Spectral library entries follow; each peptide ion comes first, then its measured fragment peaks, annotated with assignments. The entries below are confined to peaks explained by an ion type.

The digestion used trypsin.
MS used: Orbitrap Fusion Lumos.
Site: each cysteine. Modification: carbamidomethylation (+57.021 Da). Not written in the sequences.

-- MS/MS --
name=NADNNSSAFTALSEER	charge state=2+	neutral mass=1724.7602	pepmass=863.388
idx;ProductMz;Height;label
1;158.092;33;a2
2;169.061;9;b2-NH3
3;175.119;26;y1
4;184.072;4;internal NS-H2O
5;186.087;33;b2
6;202.082;4;internal NS
7;229.092;6;internal NN
8;230.076;8;internal DN
9;283.103;7;b3-H2O
10;284.085;6;b3-NH3
11;287.133;5;y2-NH3
12;301.114;14;b3
13;304.161;33;y2
14;316.124;4;internal NNS
15;415.153;6;b4
16;433.202;10;y3
17;503.206;4;y4-NH3
18;512.170;10;b5-NH3
19;520.235;50;y4
20;599.205;7;b6-NH3
21;633.318;35;y5
22;704.356;49;y6
23;787.385;6;y7-H2O
24;805.404;74;y7
25;952.472;100;y8
26;1023.508;70;y9
27;1092.537;6;y10-H2O
28;1110.541;92;y10
29;1179.565;7;y11-H2O
30;1197.572;75;y11
31;1294.592;9;y12-NH3
32;1311.616;33;y12
33;1408.641;7;y13-NH3
34;1425.652;19;y13
35;1523.654;7;y14-NH3
36;1540.681;15;y14
Confidence: near certain

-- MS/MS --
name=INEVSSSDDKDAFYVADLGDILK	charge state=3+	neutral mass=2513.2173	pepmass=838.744
idx;ProductMz;Height;label
1;120.080;17;imm(F)
2;136.076;33;imm(Y)
3;228.134;28;b2
4;260.197;14;y2
5;357.176;37;b3
6;373.280;10;y3
7;456.243;11;b4
8;545.329;16;y5
9;658.415;19;y6
10;773.438;100;y7
11;844.479;62;y8
12;943.544;25;y9
13;1106.601;16;y10
14;1408.618;11;b13
15;2058.982;12;y19
Confidence: near certain

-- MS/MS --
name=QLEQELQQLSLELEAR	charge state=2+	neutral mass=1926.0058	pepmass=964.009
idx;ProductMz;Height;label
1;101.071;10;a1
2;102.055;9;imm(E)
3;175.119;19;y1
4;214.155;39;a2
5;224.139;16;b2-H2O
6;225.122;20;b2-NH3
7;240.097;33;internal EQ-H2O
8;242.149;27;b2
9;243.133;5;internal LE
10;246.155;41;y2
11;257.125;5;internal QQ
12;258.107;40;internal EQ
13;353.181;28;b3-H2O
14;354.165;25;b3-NH3
15;369.140;19;internal EQE-H2O
16;370.205;11;internal LQQ
17;371.191;38;b3
18;375.197;16;y3
19;387.152;10;internal EQE
20;471.256;5;y4-NH3
21;481.240;14;b4-H2O
22;482.222;29;b4-NH3
23;488.282;33;y4
24;499.252;10;b4
25;610.282;19;b5-H2O
26;611.266;35;b5-NH3
27;617.324;26;y5
28;628.296;7;b5
29;723.367;10;b6-H2O
30;730.409;23;y6
31;741.376;6;b6
32;817.442;82;y7
33;930.523;69;y8
34;1040.566;10;y9-H2O
35;1041.549;19;y9-NH3
36;1058.582;78;y9
37;1186.639;100;y10
38;1282.700;6;y11-NH3
39;1299.725;84;y11
40;1428.766;52;y12
41;1539.791;12;y13-NH3
42;1556.824;29;y13
43;1667.870;5;y14-H2O
44;1685.859;18;y14
Confidence: near certain

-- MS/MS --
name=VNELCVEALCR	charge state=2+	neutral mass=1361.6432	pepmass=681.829
idx;ProductMz;Height;label
1;102.055;4;imm(E)
2;133.043;4;imm(C(cam))
3;175.119;7;y1
4;186.123;4;a2
5;197.092;8;b2-NH3
6;214.118;31;b2
7;216.098;5;internal NE-CO
8;226.082;7;internal NE-H2O
9;244.092;37;internal NE
10;274.121;3;internal LC
11;315.166;3;a3
12;318.122;5;y2-NH3
13;326.134;11;b3-NH3
14;335.149;8;y2
15;343.161;40;b3
16;357.176;9;internal NEL
17;389.147;3;internal CVE
18;439.220;5;b4-NH3
19;519.270;24;y4
20;630.299;3;y5-H2O
21;648.312;42;y5
22;747.380;44;y6
23;890.388;4;y7-NH3
24;907.411;100;y7
25;1020.494;47;y8
26;1131.528;5;y9-H2O
27;1149.538;29;y9
28;1263.583;6;y10
Confidence: near certain